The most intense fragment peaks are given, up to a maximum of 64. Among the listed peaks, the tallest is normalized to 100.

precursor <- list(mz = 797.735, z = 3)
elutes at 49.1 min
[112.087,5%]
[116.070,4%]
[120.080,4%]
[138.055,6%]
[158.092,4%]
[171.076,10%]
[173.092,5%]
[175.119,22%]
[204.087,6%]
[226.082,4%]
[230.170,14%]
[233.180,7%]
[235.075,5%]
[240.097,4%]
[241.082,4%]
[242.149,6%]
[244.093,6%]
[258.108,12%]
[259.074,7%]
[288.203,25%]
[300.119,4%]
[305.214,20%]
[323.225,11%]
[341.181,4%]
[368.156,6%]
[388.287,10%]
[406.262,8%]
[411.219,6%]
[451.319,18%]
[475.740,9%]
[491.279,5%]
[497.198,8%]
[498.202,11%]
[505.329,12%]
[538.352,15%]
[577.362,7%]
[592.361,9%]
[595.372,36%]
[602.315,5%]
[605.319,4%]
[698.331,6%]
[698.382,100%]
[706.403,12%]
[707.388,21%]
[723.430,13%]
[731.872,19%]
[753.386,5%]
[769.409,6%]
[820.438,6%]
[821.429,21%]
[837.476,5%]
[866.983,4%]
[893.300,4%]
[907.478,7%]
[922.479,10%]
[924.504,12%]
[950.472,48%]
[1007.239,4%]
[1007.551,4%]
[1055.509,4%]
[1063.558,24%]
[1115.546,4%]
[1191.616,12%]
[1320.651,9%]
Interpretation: (tmtpro)-TVSDNELQEM(ox)SNQGSK(tmtpro)
ID confidence: almost certain
Mods: a TMTpro tag on the N-terminus, oxidation on M10 and a TMTpro tag on K16
Protein match: Clusterin (CLU, P10909)
Protein positions: 25-40
Species: Homo sapiens
Neutral mass: 2390.183 Da
Termini: one end was not made by the enzyme
Residues whose order the peaks leave open: none
Fragment assignments: NE-H2O internal (226.08), M(ox)S internal (235.08), QE-H2O internal (240.10), LQ internal (242.15), NE internal (244.09), QE internal (258.11), tag ion (305.21), b1 (406.26), y1 (451.32), b2 (505.33), y2 (538.35), y3-H2O (577.36), b3 (592.36), y3 (595.37), y4-NH3 (706.40), b4 (707.39), y4 (723.43), b5 (821.43), y5 (837.48), y6-NH3 (907.48), a6 (922.48), y6 (924.50), b6 (950.47), b7 (1063.56), b8 (1191.62), b9 (1320.65)

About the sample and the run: Species of origin: Homo sapiens. The proteins had been digested by trypsin. Acquisition: HCD on Orbitrap Exploris 480.